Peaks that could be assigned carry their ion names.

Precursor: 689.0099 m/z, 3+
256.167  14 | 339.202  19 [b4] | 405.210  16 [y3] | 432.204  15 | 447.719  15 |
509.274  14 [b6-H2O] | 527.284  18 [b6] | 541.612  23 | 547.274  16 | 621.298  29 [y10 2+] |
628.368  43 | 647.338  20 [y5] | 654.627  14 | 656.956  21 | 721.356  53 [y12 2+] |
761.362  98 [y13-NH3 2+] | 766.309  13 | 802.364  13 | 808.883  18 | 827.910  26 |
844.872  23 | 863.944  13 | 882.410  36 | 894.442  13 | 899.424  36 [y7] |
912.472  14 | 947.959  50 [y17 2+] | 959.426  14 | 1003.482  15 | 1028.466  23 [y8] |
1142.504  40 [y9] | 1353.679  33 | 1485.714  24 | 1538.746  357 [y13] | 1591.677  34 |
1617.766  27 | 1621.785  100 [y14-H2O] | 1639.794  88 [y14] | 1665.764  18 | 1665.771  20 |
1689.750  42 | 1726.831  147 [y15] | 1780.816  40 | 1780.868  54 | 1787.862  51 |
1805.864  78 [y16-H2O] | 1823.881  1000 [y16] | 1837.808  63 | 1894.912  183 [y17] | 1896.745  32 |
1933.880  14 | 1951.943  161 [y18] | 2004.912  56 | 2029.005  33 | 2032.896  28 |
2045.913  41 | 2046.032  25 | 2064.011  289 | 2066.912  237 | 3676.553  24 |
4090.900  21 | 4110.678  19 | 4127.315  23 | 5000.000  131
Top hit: IGAPSTPSLVNEHDIETER (confident)
Modified residues: none | Molecular formula: C87H141N25O33 | Precursor mass error: -2.2 ppm | Backbone bonds with an ion: 13 of 18 | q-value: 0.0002 | Observed mass: 2064.008 Da | Order not shown by the fragments: S8-L9, H13-D14, I15-E16, T17-R19

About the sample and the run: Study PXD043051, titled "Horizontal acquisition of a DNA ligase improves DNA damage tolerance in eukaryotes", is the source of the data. Derived from Adineta vaga. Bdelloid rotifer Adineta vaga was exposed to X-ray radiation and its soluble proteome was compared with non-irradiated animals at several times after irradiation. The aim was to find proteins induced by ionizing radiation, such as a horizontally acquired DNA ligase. Sample conditions: material: whole animal soluble protein extract. Protein digestion was performed with trypsin. Analysis was carried out on timsTOF Pro.